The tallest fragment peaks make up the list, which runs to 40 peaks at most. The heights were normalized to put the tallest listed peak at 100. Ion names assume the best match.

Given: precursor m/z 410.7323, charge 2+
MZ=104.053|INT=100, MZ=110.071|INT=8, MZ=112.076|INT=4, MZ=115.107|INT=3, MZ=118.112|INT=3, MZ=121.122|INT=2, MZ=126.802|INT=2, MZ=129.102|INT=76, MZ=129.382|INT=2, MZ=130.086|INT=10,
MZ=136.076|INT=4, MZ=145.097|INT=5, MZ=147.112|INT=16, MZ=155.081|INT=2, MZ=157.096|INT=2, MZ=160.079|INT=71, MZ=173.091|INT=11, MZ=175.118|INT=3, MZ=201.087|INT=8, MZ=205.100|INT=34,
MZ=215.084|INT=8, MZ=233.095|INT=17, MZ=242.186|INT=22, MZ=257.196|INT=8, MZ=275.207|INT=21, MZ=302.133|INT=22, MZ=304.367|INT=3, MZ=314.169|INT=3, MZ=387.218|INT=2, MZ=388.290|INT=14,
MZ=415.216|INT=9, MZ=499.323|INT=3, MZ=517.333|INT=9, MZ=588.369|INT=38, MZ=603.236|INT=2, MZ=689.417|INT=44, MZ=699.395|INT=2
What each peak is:
m/z 104.053: immonium M
m/z 129.102: y(1)-H2O
m/z 130.086: y(1)-NH3
m/z 145.097: internal TA-CO
m/z 147.112: y(1)
m/z 155.081: internal TA-H2O
m/z 173.091: internal TA
m/z 201.087: internal AE
m/z 205.100: a(2)
m/z 215.084: b(2)-H2O
m/z 233.095: b(2)
m/z 242.186: internal LK
m/z 257.196: y(2)-H2O
m/z 275.207: y(2)
m/z 302.133: internal TAE
m/z 314.169: internal AEL
m/z 388.290: y(3)
m/z 415.216: internal TAEL
m/z 499.323: y(4)-H2O
m/z 517.333: y(4)
m/z 588.369: y(5)
m/z 689.417: y(6)
Candidate: MTAELKK
Confidence: 99%
Theoretical neutral mass: 819.4524 Da
Precursor mass error: -2.9 ppm
Explained intensity: 81%
Backbone bonds with an ion: 6 of 6
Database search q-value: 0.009
Precursor neutral mass: 819.450 Da

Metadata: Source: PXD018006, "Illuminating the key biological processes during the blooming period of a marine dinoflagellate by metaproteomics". Origin (species): Prorocentrum donghaiense. Conditions of this sample: material: cells (field phytoplankton); setting: coastal sea, dinoflagellate bloom area; extract: tryptic peptides, high-pH reversed-phase fraction. Proteins were proteolysed with trypsin. Instrument and fragmentation method: Q Exactive HF, HCD.